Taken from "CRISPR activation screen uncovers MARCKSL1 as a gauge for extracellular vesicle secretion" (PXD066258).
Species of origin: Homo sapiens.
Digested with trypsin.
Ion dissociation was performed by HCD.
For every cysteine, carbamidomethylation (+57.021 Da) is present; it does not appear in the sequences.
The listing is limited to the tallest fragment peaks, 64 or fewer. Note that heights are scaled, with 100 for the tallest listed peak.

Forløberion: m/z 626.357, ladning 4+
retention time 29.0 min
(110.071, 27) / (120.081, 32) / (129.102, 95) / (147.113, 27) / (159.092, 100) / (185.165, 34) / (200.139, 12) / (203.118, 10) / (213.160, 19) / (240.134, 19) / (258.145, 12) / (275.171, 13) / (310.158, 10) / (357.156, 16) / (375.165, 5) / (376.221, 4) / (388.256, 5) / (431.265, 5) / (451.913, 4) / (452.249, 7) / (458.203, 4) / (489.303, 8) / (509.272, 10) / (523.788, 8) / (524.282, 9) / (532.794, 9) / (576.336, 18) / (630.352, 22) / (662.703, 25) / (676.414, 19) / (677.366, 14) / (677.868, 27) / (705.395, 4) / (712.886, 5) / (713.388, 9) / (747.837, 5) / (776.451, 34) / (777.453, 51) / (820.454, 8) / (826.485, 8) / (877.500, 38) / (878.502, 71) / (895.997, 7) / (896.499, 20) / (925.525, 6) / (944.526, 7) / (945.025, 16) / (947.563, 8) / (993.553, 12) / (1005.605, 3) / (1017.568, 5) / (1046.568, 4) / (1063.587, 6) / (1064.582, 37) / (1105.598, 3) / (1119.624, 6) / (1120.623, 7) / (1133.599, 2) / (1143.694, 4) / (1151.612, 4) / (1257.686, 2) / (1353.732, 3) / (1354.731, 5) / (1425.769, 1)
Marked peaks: {"110.071": "imm H", "120.081": "imm F", "129.102": "y1-18", "147.113": "y1", "185.165": "a2", "213.160": "b2", "275.171": "b5-18^2", "376.221": "b7^2", "431.265": "y4", "451.913": "y12^3", "677.366": "y12^2", "712.886": "y13^2", "947.563": "b9-18", "1063.587": "b20-17^2", "1119.624": "y10", "1120.623": "y10 iso1", "1353.732": "y12", "1354.731": "y12 iso1"}
Likeliest peptide: LVEKPSPLTLAPHDFANIKANVK
P(correct): 0.90
Modified residues: none; Elemental formula: C115H188N30O32; Cleavages seen: 7 of 22; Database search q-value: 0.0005; Protein: Coatomer subunit beta (COPB1, P53618); Order not shown by the fragments: L1-V2, E3-P7, L8-L10, P12-H13, D14-K19, A20-V22